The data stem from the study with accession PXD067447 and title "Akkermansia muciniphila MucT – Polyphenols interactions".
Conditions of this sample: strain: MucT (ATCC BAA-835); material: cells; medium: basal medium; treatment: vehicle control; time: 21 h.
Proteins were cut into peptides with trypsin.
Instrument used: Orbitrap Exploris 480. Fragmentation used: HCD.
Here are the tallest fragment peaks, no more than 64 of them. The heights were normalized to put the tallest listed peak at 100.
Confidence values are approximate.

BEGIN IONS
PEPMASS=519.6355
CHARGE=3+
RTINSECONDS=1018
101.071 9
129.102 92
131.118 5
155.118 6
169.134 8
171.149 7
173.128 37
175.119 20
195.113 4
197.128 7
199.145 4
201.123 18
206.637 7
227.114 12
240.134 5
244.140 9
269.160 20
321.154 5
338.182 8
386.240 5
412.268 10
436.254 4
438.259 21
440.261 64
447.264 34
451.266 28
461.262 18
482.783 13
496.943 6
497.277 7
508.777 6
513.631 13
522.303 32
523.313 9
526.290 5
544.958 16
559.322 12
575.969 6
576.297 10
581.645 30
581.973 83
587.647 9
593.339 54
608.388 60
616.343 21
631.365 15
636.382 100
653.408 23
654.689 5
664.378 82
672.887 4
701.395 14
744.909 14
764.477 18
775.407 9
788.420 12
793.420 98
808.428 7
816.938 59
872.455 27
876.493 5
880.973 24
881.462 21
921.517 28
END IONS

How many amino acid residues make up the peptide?
Residue count: 14.

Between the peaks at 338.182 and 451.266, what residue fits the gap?
Between the peaks lies a gap of 113.084, matching leucine or isoleucine (L/I), for which the residue mass is 113.084.

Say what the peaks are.
y1 (175.119), y2 (338.182), y3 (451.266), y4 (522.303), y5 (593.339), y6 (664.378), y7 (793.420), y8 (921.517), y8++ (461.262), y10++ (559.322), b2 (244.140), b4 (440.261), b5++ (269.160), b6 (636.382), b7 (764.477), b8++ (447.264), b9++ (482.783), y2-NH3 (321.154), y7-H2O (775.407), b2-NH3 (227.114), b8-NH3 (876.493), b8-H2O++ (438.259), a4 (412.268), a6 (608.388), precursor-H2O+++ (513.631), int(PV-CO) (169.134), int(PV) (197.128)

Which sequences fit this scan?
SRPVPVKEAAALYR
Confidence: high

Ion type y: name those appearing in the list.
y1, y2, y3, y4, y5, y6, y7, y8 and y10.

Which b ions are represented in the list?
b2, b4, b5, b6, b7, b8 and b9.

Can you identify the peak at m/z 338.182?
The identity of the m/z 338.182 peak is y2: the last 2 residues (YR), charge 1+.